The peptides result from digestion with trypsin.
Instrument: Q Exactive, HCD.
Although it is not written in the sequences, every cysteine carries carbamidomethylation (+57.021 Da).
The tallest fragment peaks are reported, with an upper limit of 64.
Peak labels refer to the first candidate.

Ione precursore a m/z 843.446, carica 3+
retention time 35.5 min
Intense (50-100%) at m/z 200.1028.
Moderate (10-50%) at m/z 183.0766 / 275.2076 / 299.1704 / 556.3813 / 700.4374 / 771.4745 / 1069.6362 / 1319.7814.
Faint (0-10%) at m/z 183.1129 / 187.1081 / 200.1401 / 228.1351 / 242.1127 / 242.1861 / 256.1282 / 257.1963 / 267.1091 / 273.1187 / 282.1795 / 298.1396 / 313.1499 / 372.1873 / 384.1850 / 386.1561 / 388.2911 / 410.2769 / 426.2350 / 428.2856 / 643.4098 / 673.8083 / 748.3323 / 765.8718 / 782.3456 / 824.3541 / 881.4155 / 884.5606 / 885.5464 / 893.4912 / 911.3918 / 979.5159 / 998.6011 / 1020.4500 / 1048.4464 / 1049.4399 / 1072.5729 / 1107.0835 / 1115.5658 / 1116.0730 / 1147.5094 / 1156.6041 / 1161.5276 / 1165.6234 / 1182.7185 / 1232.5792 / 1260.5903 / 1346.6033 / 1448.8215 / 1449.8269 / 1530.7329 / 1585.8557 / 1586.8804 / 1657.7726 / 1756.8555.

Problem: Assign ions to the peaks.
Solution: y2 +KK at 275.2076, y3 +I at 388.2911, y5 +PA at 556.3813, y6 +S at 643.4098, y7 +G at 700.4374, y8 +A at 771.4745, y9 +L at 884.5606, y10 +N at 998.6011, y11 +A at 1069.6362, y12 +I at 1182.7185, y13 +H at 1319.7814, y14 +E at 1448.8215, y15 +H at 1585.8557, y17++ +SL at 893.4912, y19++ +GD at 979.5159, y22++ +SGQ at 1115.5658, b2 +AQ at 200.1028, b3 +V at 299.1704, b13 at 1346.6033, b13++ at 673.8083, b15 +IA at 1530.7329, b15++ at 765.8718, y2-H2O at 257.1963, y22-NH3++ at 1107.0835, y23-NH3++ at 1156.6041, b2-NH3 at 183.0766, int(VS) at 187.1081, int(QV-CO) at 200.1401, int(QV) at 228.1351, int(GSP) at 242.1127, int(IK) at 242.1861, int(SPA) at 256.1282, int(HE) at 267.1091, int(SGQ) at 273.1187, int(PAI) at 282.1795, int(AGSP) at 313.1499, int(QVSG) at 372.1873, int(PAIK) at 410.2769, y22++ isotope at 1116.0730, y14 isotope at 1449.8269

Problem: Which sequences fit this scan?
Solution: AQVSGQGDSLHEHIANLAGSPAIKK
Posterior probability: 99%

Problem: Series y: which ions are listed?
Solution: y2, y3, y5, y6, y7, y8, y9, y10, y11, y12, y13, y14, y15, y17, y19 and y22.

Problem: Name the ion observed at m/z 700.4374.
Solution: Peak m/z 700.4374 -> y7: the last 7 residues (GSPAIKK), charge 1+.

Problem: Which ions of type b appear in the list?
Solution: b2, b3, b13 and b15.

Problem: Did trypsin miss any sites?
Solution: 1, C-terminal to K24.